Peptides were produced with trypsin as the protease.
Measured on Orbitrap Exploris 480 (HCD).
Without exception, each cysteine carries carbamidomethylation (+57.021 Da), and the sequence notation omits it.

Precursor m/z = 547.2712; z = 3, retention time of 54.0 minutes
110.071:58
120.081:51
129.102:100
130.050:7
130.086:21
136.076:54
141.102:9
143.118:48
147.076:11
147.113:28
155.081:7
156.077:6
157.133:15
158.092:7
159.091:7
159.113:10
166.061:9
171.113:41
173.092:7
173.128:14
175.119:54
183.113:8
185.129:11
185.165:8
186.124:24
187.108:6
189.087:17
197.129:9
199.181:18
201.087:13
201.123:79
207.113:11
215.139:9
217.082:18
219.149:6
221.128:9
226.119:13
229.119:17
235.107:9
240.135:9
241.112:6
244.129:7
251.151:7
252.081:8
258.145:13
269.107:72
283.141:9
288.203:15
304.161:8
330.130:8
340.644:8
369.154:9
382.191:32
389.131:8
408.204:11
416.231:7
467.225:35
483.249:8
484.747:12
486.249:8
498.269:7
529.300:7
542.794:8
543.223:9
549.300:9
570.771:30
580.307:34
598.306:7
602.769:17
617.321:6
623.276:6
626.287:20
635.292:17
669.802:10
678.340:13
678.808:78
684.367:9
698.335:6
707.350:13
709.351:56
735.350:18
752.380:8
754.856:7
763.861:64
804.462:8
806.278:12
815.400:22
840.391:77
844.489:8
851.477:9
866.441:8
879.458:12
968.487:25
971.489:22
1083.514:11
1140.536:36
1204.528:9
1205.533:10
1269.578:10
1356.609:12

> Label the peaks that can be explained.
175.119 -> y1 | 304.161 -> y2 | 467.225 -> y3 | 580.307 -> y4 | 709.351 -> y5 | 840.391 -> y6 | 968.487 -> y7 | 484.747 -> y7^2+ | 1083.514 -> y8 | 1140.536 -> y9 | 570.771 -> y9^2+ | 1269.578 -> y10 | 635.292 -> y10^2+ | 1356.609 -> y11 | 678.808 -> y11^2+ | 735.350 -> y12^2+ | 763.861 -> y13^2+ | 171.113 -> b2 | 158.092 -> y1-17 | 626.287 -> y10-18^2+ | 669.802 -> y11-18^2+ | 754.856 -> y13-18^2+ | 143.118 -> a2 | 173.128 -> LS-28 internal | 183.113 -> LS-18 internal | 189.087 -> SE-28 internal | 201.123 -> LS internal | 217.082 -> SE internal | 240.135 -> GLS-18 internal | 244.129 -> DK internal | 258.145 -> GLS internal | 389.131 -> SEGD internal | 136.076 -> imm. Y

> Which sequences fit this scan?
1) LGLSEGDKMEIYER [0.99]